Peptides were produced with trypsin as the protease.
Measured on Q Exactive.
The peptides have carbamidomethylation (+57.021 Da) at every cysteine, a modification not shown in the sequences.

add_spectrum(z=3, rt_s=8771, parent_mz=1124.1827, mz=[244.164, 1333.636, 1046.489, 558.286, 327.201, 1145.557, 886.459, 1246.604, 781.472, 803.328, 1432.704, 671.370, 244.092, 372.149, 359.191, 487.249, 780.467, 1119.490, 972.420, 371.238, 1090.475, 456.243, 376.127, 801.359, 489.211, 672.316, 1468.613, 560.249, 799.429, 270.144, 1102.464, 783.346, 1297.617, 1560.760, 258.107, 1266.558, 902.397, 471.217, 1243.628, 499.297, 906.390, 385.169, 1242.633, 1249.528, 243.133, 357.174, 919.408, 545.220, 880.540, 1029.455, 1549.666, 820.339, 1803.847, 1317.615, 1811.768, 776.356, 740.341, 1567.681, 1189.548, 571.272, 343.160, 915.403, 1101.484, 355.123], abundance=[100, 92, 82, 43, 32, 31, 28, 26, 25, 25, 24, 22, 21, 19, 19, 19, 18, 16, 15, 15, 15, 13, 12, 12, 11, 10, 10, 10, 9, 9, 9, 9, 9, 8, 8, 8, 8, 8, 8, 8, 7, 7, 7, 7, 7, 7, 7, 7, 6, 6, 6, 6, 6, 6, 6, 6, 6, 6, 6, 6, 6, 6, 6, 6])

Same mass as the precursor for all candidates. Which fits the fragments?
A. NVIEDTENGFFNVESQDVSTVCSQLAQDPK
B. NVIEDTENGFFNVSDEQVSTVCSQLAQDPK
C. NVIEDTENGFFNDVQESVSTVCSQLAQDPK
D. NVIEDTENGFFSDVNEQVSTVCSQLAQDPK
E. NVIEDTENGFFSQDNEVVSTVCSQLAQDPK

D, i.e. NVIEDTENGFFSDVNEQVSTVCSQLAQDPK. b and y ion matches: 21 for A, 22 for B, 21 for C, 25 for D and 21 for E.

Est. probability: 99%
Fragment matches: 244.16: y_2+, 1333.64: y_12+, 1046.49: y_9+, 558.29: y_5+, 327.20: b_3+, 1145.56: y_10+, 886.46: y_8+, 1246.60: y_11+, 1432.70: y_13+, 671.37: y_6+, 244.09: int EN, 372.15: int NEQ, 359.19: y_3+, 487.25: y_4+, 1119.49: b_10+, 972.42: b_9+, 456.24: b_4+, 376.13: int CSQ, 801.36: b_7+, 489.21: int CSQL, 672.32: b_6+, 1468.61: b_13+, 799.43: y_7+, 1102.46: b_10-NH3+, 783.35: b_7-H2O+, 1560.76: y_14+, 258.11: int EQ, 1266.56: b_11+, 471.22: int VNEQ, 1249.53: b_11-NH3+, 243.13: int IE, 357.17: int EQV, 1029.46: y_9-NH3+, 1549.67: b_14-H2O+, 1803.85: y_16+, 1567.68: b_14+, 571.27: b_5+, 343.16: int VNE, 915.40: b_8+, 1101.48: b_10-H2O+